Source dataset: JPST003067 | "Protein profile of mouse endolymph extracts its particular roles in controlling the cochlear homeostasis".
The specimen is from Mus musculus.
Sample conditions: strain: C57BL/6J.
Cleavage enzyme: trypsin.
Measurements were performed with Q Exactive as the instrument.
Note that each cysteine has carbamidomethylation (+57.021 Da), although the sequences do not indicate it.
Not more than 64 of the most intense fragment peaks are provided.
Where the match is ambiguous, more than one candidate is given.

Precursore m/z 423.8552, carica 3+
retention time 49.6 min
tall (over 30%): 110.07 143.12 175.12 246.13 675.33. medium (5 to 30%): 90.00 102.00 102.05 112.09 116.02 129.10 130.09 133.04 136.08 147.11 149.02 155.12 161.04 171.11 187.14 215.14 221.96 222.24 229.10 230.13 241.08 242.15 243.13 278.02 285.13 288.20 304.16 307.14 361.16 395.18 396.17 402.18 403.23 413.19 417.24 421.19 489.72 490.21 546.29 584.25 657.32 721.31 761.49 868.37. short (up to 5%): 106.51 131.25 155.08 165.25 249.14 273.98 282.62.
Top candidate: CIQFHYGGCK (0.99)
Elemental formula: C55H80N16O15S2; Calculated mass: 1268.5430 Da; Precursor error: +0.6 ppm; Share of listed intensity explained: 33%; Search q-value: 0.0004; Protein match: Protein AMBP (Ambp, Q07456); Protein's organism: Mus musculus; Precursor neutral mass: 1268.544 Da
Peak identities:
immonium H 110.07
a(2) 246.13
y(5) 584.25
a(1) 133.04
y(1)-H2O 129.10
y(4) 421.19
immonium Y 136.08
y(6) 721.31
y(8)-NH3^2 490.21
y(1) 147.11
y(1)-NH3 130.09
y(6)^2 361.16
y(7) 868.37
y(2) 307.14
int. QFH 413.19
b(3) 402.18